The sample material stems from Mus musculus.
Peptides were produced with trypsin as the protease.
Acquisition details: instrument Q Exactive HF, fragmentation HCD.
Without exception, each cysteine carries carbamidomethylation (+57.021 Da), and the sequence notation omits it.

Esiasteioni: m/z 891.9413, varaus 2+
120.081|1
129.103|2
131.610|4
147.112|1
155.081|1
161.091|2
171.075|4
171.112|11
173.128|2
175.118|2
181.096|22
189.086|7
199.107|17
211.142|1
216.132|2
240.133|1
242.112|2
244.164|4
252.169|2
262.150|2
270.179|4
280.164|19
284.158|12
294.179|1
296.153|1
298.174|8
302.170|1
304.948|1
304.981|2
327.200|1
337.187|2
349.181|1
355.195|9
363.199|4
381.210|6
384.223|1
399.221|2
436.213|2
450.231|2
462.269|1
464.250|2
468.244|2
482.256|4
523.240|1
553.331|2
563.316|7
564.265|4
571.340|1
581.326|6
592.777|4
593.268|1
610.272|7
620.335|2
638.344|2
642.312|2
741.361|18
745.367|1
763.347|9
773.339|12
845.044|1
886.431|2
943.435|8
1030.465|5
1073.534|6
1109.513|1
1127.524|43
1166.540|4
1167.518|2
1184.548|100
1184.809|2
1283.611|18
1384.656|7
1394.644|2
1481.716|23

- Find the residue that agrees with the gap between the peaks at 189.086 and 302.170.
  Observed 113.084, residue mass 113.084, matched to leucine or isoleucine (L/I).

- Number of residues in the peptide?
  Peptide length = 18 residues.

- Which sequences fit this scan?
  TSLPTVGPSGLYSSSSSR
Confidence: 0.99

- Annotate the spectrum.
  m/z 1184.548: y12
m/z 1127.524: y11
m/z 1481.716: y15
m/z 181.096: internal PT-H2O
m/z 280.164: internal SLP-H2O
m/z 741.361: y15^2+
m/z 1283.611: y13
m/z 199.107: internal PT
m/z 284.158: b3-H2O
m/z 773.339: y7
m/z 171.112: internal GL
m/z 355.195: internal PTVG
m/z 943.435: y9
m/z 298.174: internal SLP
m/z 189.086: b2
m/z 1384.656: y14
m/z 610.272: y6
m/z 381.210: b4-H2O
m/z 581.326: b6-H2O
m/z 1030.465: y10
m/z 171.075: b2-H2O
m/z 1166.540: y12-H2O
m/z 592.777: y12^2+
m/z 482.256: b5-H2O
m/z 564.265: y11^2+
m/z 175.118: y1
m/z 161.091: a2
m/z 642.312: y13^2+
m/z 436.213: y4
m/z 638.344: b7-H2O
m/z 399.221: b4
m/z 1167.518: y12-NH3
m/z 242.112: internal GPS
m/z 886.431: y8
m/z 262.150: y2
m/z 155.081: internal GP
m/z 349.181: y3
m/z 302.170: b3
m/z 1109.513: y11-H2O
m/z 211.142: internal LP
m/z 523.240: y5

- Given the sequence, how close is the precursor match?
  The deviation from the calculated m/z of 891.9471 is -6.5 ppm.